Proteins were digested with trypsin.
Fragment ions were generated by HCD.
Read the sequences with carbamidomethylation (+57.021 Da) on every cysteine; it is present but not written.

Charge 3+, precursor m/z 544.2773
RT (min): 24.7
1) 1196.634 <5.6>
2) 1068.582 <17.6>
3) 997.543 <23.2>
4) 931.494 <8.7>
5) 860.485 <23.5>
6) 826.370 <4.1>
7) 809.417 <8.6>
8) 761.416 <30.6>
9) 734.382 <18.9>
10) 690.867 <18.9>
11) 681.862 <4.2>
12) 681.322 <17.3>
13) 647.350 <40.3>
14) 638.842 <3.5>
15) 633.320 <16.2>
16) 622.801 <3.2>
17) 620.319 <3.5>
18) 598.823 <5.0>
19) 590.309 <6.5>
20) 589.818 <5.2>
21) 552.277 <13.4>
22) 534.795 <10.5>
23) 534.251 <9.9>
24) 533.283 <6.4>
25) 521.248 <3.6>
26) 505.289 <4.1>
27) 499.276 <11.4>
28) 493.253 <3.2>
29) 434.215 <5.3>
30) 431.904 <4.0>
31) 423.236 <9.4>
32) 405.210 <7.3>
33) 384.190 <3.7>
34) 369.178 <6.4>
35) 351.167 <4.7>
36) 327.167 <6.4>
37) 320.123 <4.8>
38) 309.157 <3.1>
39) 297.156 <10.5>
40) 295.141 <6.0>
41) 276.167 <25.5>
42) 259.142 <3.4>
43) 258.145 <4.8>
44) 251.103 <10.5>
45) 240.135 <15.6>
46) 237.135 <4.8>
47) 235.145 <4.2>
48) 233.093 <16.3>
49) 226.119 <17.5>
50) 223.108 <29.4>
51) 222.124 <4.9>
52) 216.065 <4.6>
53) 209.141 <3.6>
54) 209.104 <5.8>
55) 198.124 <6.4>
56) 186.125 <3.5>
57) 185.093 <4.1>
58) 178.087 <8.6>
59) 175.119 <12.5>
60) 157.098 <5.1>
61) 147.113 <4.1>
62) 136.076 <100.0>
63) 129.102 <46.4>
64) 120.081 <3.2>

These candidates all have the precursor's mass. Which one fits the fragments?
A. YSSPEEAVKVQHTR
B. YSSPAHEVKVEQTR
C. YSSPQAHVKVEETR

Selected: C, YSSPQAHVKVEETR. Matched b and y ions stand at 8 for A, 8 for B and 17 for C.

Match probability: 99%
Matched peaks: 175.119 [y1], 276.167 [y2], 405.210 [y3], 534.251 [y4], 633.320 [y5], 761.416 [y6], 860.485 [y7], 997.543 [y8], 499.276 [y8 2+], 1068.582 [y9], 534.795 [y9 2+], 1196.634 [y10], 598.823 [y10 2+], 647.350 [y11 2+], 431.904 [y11 3+], 690.867 [y12 2+], 734.382 [y13 2+], 251.103 [b2], 259.142 [y2-NH3], 589.818 [y10-H2O 2+], 590.309 [y10-NH3 2+], 638.842 [y11-NH3 2+], 681.862 [y12-H2O 2+], 233.093 [b2-H2O], 320.123 [b3-H2O], 223.108 [a2], 157.098 [SP-CO internal], 185.093 [SP internal], 198.124 [PQ-CO internal], 209.104 [AH internal], 209.141 [HV-CO internal], 226.119 [PQ internal], 237.135 [HV internal], 297.156 [PQA internal], 384.190 [SPQA internal], 434.215 [PQAH internal], 533.283 [PQAHV internal], 136.076 [immonium Y]